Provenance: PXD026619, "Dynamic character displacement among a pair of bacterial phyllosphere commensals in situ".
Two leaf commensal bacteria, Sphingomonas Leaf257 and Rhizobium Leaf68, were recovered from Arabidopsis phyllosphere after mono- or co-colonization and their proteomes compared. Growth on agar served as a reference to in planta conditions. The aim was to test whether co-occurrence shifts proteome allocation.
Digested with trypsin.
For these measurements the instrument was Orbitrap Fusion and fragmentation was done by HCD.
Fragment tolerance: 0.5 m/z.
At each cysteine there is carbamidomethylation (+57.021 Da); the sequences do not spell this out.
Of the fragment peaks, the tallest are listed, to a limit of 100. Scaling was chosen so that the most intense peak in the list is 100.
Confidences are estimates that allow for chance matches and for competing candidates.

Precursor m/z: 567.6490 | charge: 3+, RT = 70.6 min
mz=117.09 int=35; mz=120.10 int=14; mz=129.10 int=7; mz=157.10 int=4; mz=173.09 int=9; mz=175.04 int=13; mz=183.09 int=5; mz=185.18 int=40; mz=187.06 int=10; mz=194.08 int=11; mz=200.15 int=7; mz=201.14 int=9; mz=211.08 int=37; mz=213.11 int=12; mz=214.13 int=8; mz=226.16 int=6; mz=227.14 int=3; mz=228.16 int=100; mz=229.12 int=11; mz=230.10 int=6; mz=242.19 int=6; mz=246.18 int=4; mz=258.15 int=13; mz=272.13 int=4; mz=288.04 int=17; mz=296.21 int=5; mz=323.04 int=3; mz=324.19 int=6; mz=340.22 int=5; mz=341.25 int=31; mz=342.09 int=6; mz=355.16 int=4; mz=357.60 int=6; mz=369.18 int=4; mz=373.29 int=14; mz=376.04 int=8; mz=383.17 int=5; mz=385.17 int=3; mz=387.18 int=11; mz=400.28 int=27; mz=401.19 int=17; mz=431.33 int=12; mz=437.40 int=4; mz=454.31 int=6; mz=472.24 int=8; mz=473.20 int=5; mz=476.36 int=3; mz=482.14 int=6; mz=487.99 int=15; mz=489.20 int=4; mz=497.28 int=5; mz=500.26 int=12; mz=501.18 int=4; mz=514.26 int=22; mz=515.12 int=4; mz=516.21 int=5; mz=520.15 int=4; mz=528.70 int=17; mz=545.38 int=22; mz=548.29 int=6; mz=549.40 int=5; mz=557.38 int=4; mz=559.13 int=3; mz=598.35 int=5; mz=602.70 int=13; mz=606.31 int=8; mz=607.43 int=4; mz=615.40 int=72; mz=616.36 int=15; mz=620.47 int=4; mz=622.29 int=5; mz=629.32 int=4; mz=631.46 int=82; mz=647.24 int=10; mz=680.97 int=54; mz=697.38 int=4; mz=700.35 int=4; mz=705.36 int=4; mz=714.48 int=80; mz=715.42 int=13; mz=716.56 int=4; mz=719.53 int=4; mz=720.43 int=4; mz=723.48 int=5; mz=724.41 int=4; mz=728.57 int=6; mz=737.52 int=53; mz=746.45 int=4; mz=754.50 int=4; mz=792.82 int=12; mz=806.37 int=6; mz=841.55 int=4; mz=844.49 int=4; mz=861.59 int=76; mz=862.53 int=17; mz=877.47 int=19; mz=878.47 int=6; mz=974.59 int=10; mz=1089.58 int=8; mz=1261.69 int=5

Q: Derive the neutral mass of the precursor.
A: 1699.925 Da, i.e. (m/z − 1.00728) × 3.

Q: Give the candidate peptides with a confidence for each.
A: VQLVGDDLFVTNPKR
ID confidence: very strong, 99%

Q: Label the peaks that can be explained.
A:
ion	m/z
b2	228.16
y11²⁺	631.46
y6	714.48
y7	861.59
y5	615.40
y12²⁺	680.97
y13²⁺	737.52
b2-NH3	211.08
b3	341.25
y3	400.28
y9²⁺	545.38
y4	514.26
y7 iso1	862.53
y7³⁺	288.04
y5 iso1	616.36
y8²⁺	487.99
F immonium	120.10
y6 iso1	715.42
y1	175.04
y4²⁺	258.15
y10²⁺	602.70
y7²⁺	431.33
y8	974.59
y3²⁺	201.14
y9	1089.58
a2	200.15
b3-NH3	324.19
y11	1261.69
y5-NH3	598.35
y7-NH3	844.49
y6-NH3	697.38
y1-H2O	157.10
y4 iso1	515.12

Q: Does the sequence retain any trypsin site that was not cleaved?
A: After K14; 1 in total.

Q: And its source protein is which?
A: Enolase (eno, A0A147HUF2, Sphingomonas sanguinis), residues 307 to 321; number of other genes with the same peptide: 1.

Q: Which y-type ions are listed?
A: y1, y3, y4, y5, y6, y7, y8, y9, y10, y11, y12 and y13.

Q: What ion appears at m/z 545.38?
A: m/z 545.38 is assigned as y9²⁺, that is, the last 9 residues (DLFVTNPKR), charge 2+.